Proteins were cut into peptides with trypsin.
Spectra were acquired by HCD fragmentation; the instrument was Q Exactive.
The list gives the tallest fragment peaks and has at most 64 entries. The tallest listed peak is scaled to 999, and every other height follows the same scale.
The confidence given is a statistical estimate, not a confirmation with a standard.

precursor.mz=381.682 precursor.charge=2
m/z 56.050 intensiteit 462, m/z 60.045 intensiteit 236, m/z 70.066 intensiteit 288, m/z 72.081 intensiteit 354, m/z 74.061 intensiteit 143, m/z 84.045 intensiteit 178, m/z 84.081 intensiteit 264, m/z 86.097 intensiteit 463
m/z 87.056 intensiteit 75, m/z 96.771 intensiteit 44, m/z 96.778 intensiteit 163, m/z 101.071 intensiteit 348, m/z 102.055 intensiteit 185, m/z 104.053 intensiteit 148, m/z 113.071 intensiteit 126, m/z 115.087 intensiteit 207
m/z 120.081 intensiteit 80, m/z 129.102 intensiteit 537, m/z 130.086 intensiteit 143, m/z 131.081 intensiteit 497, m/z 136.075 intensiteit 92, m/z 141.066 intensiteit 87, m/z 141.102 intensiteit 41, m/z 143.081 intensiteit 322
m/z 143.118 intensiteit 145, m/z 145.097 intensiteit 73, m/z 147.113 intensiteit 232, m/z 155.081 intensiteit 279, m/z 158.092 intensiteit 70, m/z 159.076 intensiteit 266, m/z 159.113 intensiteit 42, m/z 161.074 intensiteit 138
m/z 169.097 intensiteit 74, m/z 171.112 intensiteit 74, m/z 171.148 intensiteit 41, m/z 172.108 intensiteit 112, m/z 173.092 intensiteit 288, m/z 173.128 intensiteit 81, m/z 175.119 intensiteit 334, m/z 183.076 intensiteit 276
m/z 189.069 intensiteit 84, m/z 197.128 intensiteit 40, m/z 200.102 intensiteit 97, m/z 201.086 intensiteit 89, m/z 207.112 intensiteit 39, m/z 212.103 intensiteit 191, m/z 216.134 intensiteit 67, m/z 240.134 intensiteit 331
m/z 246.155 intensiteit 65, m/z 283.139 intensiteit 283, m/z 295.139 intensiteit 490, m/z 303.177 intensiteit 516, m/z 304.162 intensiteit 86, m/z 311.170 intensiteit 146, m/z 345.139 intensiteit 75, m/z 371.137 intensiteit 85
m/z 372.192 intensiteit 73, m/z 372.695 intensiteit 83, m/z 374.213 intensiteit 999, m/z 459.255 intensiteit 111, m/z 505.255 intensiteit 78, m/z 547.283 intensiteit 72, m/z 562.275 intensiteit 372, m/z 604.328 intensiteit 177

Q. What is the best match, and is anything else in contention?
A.
#1 EAGMAGAR	0.99

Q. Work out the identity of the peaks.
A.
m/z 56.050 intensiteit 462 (?), m/z 60.045 intensiteit 236 (?), m/z 70.066 intensiteit 288 (?), m/z 72.081 intensiteit 354 (?), m/z 74.061 intensiteit 143 (?), m/z 84.045 intensiteit 178 (immonium E-18), m/z 84.081 intensiteit 264 (?), m/z 86.097 intensiteit 463 (?)
m/z 87.056 intensiteit 75 (?), m/z 96.771 intensiteit 44 (?), m/z 96.778 intensiteit 163 (?), m/z 101.071 intensiteit 348 (?), m/z 102.055 intensiteit 185 (a1), m/z 104.053 intensiteit 148 (immonium M), m/z 113.071 intensiteit 126 (?), m/z 115.087 intensiteit 207 (?)
m/z 120.081 intensiteit 80 (?), m/z 129.102 intensiteit 537 (?), m/z 130.086 intensiteit 143 (?), m/z 131.081 intensiteit 497 (?), m/z 136.075 intensiteit 92 (?), m/z 141.066 intensiteit 87 (?), m/z 141.102 intensiteit 41 (?), m/z 143.081 intensiteit 322 (?)
m/z 143.118 intensiteit 145 (?), m/z 145.097 intensiteit 73 (?), m/z 147.113 intensiteit 232 (?), m/z 155.081 intensiteit 279 (?), m/z 158.092 intensiteit 70 (y1-17), m/z 159.076 intensiteit 266 (?), m/z 159.113 intensiteit 42 (?), m/z 161.074 intensiteit 138 (?)
m/z 169.097 intensiteit 74 (?), m/z 171.112 intensiteit 74 (?), m/z 171.148 intensiteit 41 (?), m/z 172.108 intensiteit 112 (?), m/z 173.092 intensiteit 288 (a2), m/z 173.128 intensiteit 81 (?), m/z 175.119 intensiteit 334 (y1), m/z 183.076 intensiteit 276 (b2-18)
m/z 189.069 intensiteit 84 (?), m/z 197.128 intensiteit 40 (?), m/z 200.102 intensiteit 97 (AGA internal), m/z 201.086 intensiteit 89 (b2), m/z 207.112 intensiteit 39 (?), m/z 212.103 intensiteit 191 (?), m/z 216.134 intensiteit 67 (?), m/z 240.134 intensiteit 331 (?)
m/z 246.155 intensiteit 65 (y2), m/z 283.139 intensiteit 283 (?), m/z 295.139 intensiteit 490 (?), m/z 303.177 intensiteit 516 (y3), m/z 304.162 intensiteit 86 (?), m/z 311.170 intensiteit 146 (?), m/z 345.139 intensiteit 75 (?), m/z 371.137 intensiteit 85 (b4-18)
m/z 372.192 intensiteit 73 (?), m/z 372.695 intensiteit 83 (?), m/z 374.213 intensiteit 999 (y4), m/z 459.255 intensiteit 111 (?), m/z 505.255 intensiteit 78 (y5), m/z 547.283 intensiteit 72 (?), m/z 562.275 intensiteit 372 (y6), m/z 604.328 intensiteit 177 (?)

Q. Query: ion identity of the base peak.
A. Ion: y4. m/z: 374.213. Corresponds to the last 4 residues (AGAR), charge 1+.

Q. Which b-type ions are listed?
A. b2.

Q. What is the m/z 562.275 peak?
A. Ion y6 is the peak at m/z 562.275: the last 6 residues (GMAGAR), charge 1+.

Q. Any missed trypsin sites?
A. Count: 0.